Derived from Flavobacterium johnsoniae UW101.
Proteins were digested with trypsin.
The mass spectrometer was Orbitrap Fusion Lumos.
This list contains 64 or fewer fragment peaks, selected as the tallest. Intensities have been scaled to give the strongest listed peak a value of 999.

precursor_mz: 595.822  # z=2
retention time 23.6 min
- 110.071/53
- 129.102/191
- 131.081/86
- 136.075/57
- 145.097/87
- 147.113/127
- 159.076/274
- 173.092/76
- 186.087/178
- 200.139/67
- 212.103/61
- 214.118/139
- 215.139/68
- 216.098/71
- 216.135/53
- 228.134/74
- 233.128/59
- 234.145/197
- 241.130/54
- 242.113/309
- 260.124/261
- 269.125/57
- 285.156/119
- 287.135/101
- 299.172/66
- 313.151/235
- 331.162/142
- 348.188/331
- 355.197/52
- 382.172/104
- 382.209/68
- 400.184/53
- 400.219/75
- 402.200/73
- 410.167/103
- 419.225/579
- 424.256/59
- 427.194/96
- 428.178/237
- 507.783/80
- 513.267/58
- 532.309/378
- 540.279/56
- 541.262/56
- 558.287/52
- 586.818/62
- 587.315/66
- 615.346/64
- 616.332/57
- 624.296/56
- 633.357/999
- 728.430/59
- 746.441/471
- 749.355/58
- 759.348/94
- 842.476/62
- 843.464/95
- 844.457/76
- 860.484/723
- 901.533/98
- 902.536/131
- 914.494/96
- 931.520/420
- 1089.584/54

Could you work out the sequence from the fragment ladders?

The neutral mass calculated from the precursor m/z 595.822 and charge 2+ is 1189.629 Da.

Series: y; read from: C-terminus; start: water plus a proton (19.018):
y1 147.113: +128.095 = K
y2 234.145: +87.032 = S
y3 348.188: +114.043 = N
y4 419.225: +71.037 = A
y5 532.309: +113.084 = L/I
y6 633.357: +101.048 = T
y7 746.441: +113.084 = L/I
y8 860.484: +114.043 = N
y9 931.520: +71.036 = A
y11 1089.584: +158.064 = maybe A + S, or G + T; order not shown
The last y ion falls 101.05 short of MH+, which corresponds to T

Take a proton (1.007) as the start and read the b series from the N-terminus:
b2 159.076: +158.069 = maybe A + S, or G + T; order not shown
b3 260.124: +101.048 = T
b4 331.162: +71.038 = A
b6 558.287: +227.125 = maybe A + R, or L/I + N, or Q + V; order not shown
b(n) 843.464: +285.177 = an unassigned stretch
Whole peptide (MH+, less water) minus the last b ion: 329.16 = an unassigned stretch

From b 159.076, y 1089.584 and the neutral mass: 57.02 = G

The peptide in the match is TGTANLTIANSK, at 1189.630 Da by calculation. The mass differences alone cannot distinguish L from I.

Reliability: 99%
Identified fragments: 633.357 y6, 860.484 y8, 419.225 y4, 746.441 y7, 931.520 y9, 532.309 y5, 348.188 y3, 242.113 b3-H2O, 159.076 b2, 260.124 b3, 428.178 b5-NH3, 313.151 b4-H2O, 234.145 y2, 129.102 y1-H2O, 186.087 AN internal, 331.162 b4, 147.113 y1, 287.135 TAN internal, 914.494 y9-NH3, 427.194 b5-H2O, 843.464 b9, 145.097 TA-CO internal, 131.081 a2, 507.783 y10-H2O²⁺, 173.092 TA internal, 400.219 TANL internal, 228.134 NL internal, 402.200 y4-NH3, 215.139 LT internal, 200.139 NL-CO internal, 587.315 parent-H2O²⁺ 13C, 299.172 ANL internal, 615.346 y6-H2O, 586.818 parent-H2O²⁺, 842.476 y8-H2O, 728.430 y7-H2O, 269.125 TAN-H2O internal, 616.332 y6-NH3, 541.262 b6-NH3, 540.279 b6-H2O, 1089.584 y11, 216.135 y2-H2O, 558.287 b6